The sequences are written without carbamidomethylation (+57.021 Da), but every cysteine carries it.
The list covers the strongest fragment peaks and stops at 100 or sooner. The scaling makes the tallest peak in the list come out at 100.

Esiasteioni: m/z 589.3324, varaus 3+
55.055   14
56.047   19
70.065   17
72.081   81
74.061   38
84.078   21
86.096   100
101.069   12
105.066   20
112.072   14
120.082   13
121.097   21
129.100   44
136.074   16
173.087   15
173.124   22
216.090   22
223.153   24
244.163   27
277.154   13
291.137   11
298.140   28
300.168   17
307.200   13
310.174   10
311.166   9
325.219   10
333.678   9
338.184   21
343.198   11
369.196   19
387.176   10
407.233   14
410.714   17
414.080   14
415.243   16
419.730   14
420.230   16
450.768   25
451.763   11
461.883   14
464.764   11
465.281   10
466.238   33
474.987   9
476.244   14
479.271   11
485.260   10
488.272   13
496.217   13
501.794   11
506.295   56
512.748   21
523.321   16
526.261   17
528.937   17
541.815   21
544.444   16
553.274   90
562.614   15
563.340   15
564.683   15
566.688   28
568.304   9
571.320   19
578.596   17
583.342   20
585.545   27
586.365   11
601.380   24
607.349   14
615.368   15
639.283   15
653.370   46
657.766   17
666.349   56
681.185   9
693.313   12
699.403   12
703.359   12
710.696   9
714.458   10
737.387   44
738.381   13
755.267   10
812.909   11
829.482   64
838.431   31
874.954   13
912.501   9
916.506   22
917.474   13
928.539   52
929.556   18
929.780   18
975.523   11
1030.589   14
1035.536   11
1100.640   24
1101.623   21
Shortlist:
1. KPVYLLDVTALSQYR 99%
Mods: none
Chemical formula: C82H132N20O23
Source protein: Uncharacterized protein (L484_004794, W9RYL9)
Residues whose order the peaks leave open: K1-V3, Y4-L5, Y14-R15
Interpreted peaks: 70.07 is imm. P | 72.08 is imm. V | 86.10 is imm. L/I | 105.07 is b2-NH3²⁺ | 136.07 is imm. Y | 277.15 is internal-YL | 325.22 is b3 | 333.68 is y5²⁺ | 338.18 is y2 | 369.20 is y6²⁺ | 410.71 is y7-H2O²⁺ | 415.24 is b7²⁺ | 419.73 is y7²⁺ | 466.24 is y3 | 506.30 is b9-H2O²⁺ | 541.82 is b10-H2O²⁺ | 553.27 is y4 | 601.38 is b5 | 666.35 is y5 | 714.46 is b6 | 737.39 is y6 | 829.48 is b7 | 838.43 is y7 | 928.54 is b8 | 1100.64 is b10

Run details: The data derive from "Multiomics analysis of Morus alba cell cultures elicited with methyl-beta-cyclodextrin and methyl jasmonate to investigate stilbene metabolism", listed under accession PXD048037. The biological material was derived from Morus alba. The sample: material: suspension culture cells; extract: total protein, phenol extraction, tryptic digest; time: 48 h. Digestion protease: trypsin. Acquisition details: instrument 6550 iFunnel Q-TOF LC/MS, fragmentation CID.